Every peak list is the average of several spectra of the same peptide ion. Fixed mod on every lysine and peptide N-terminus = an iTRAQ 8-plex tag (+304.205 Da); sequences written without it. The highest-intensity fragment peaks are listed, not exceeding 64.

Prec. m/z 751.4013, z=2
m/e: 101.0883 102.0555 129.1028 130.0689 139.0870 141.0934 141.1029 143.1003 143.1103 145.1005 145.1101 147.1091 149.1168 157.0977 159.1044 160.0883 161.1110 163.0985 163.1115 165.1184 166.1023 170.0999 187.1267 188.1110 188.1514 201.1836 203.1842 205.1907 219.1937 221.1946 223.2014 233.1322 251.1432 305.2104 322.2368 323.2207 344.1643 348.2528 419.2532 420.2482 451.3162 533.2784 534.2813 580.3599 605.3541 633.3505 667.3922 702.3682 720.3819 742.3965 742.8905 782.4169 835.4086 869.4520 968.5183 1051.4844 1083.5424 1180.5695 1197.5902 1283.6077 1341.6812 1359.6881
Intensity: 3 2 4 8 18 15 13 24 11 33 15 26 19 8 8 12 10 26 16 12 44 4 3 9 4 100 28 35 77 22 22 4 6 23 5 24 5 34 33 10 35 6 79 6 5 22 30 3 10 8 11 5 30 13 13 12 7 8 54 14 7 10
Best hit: NDVSDSEK
Confidence: secure
Formula: C48[13C]14H104N16[15N]2O24
Calculated monoisotopic mass: 1500.7881 Da
Share of listed intensity explained: 30%
Bonds covered: 7 of 7
Protein match: DNA protection during starvation protein (dps, P0ABT2)
Protein's organism: Escherichia coli
Stretches of unproven order: none
Fragment annotation:
mz,ion
102.0555,imm(E)
305.2104,cleaved tag
419.2532,b1
451.3162,y1
534.2813,b2
580.3599,y2
605.3541,a3
633.3505,b3
667.3922,y3
702.3682,b4-H2O
720.3819,b4
742.3965,parent-H2O++
742.8905,parent-NH3++
782.4169,y4
835.4086,b5
869.4520,y5
968.5183,y6
1051.4844,b7
1083.5424,y7

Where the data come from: Biological source: Escherichia coli. The fragmentation method was HCD.